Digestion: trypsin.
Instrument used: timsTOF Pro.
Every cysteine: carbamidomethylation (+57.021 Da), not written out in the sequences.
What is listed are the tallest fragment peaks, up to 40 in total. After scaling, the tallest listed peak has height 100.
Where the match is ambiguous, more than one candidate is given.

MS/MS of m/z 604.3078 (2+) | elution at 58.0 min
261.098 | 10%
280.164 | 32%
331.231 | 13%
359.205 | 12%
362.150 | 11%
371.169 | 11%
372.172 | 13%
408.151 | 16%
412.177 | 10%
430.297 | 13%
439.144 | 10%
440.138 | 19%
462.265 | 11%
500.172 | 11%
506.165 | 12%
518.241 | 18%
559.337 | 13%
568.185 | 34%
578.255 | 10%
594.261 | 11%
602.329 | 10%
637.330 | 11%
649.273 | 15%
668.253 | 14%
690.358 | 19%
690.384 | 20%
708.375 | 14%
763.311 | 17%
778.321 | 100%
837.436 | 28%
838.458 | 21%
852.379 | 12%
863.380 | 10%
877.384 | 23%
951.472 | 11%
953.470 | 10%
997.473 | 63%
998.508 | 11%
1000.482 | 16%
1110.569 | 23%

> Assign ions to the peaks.
331.231 (y3); 430.297 (y4); 559.337 (y5); 690.384 (y6); 837.436 (y7); 997.473 (y8); 1110.569 (y9); 371.169 (b3); 518.241 (b4); 649.273 (b5); 778.321 (b6); 877.384 (b7); 408.151 (internal FME); 439.144 (internal CFM); 568.185 (internal CFME)

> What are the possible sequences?
PLCFMEVLAK, 99%

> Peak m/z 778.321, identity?
mz=778.321; ion=b6; description=the first 6 residues (PLCFME), charge 1+